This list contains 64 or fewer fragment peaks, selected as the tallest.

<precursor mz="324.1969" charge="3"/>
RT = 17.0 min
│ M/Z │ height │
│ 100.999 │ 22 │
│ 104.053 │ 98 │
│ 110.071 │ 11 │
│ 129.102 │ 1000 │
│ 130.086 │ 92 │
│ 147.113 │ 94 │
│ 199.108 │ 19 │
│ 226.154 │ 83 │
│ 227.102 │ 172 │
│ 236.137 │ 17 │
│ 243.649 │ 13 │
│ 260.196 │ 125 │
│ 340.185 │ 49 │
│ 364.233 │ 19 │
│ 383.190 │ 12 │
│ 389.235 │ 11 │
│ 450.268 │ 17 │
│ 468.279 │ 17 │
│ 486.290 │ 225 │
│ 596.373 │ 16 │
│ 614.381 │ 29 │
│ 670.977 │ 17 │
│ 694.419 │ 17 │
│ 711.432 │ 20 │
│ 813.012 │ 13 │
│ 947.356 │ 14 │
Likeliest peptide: MKPKPEIK
Confidence in the match: near certain
Chemical formula: C44H79N11O11S | From protein: BIG2 domain-containing protein (HMPREF9195_00010, A0AA87TFW0) | Order not fixed by the main ion series: M1-K2
Fragment ions:
147.11	y1
260.20	y2
389.24	y3
486.29	y4
243.65	y4²⁺
614.38	y5
711.43	y6
129.10	y1-H2O
130.09	y1-NH3
468.28	y4-H2O
596.37	y5-H2O
694.42	y6-NH3
340.19	int(PEI)
104.05	imm M

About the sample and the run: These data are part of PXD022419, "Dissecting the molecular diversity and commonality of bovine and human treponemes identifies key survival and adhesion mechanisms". Experimental condition: material: cell pellet. Peptides were generated by digestion with trypsin. Spectra were acquired on Q Exactive.